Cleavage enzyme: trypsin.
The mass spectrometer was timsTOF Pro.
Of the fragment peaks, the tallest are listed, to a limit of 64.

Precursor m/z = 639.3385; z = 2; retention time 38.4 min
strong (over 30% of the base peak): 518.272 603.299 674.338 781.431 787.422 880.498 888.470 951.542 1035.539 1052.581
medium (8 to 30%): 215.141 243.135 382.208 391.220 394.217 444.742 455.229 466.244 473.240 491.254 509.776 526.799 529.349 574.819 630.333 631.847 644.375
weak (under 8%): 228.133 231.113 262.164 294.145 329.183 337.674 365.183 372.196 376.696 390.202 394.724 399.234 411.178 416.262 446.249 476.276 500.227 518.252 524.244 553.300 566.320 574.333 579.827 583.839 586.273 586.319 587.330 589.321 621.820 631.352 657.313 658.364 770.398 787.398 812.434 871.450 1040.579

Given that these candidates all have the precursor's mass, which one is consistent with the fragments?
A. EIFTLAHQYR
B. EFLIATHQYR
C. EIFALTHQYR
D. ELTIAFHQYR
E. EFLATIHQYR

The answer is A, EIFTLAHQYR. Matching b and y ions: 15 for A, 8 for B, 11 for C, 7 for D and 7 for E.

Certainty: 99%
Peaks accounted for: y3 (466.244); y4 (603.299); y5 (674.338); y5++ (337.674); y6 (787.422); y6++ (394.217); y7 (888.470); y7++ (444.742); y8 (1035.539); y8++ (518.272); y9++ (574.819); b2 (243.135); b3 (390.202); b4 (491.254); b7 (812.434); y4-NH3 (586.273); y5-NH3 (657.313); y6-NH3 (770.398); y7-NH3 (871.450); b3-H2O (372.196); b4-H2O (473.240); b5-H2O (586.319); a2 (215.141); precursor-H2O++ (630.333); int. AHQY (500.227)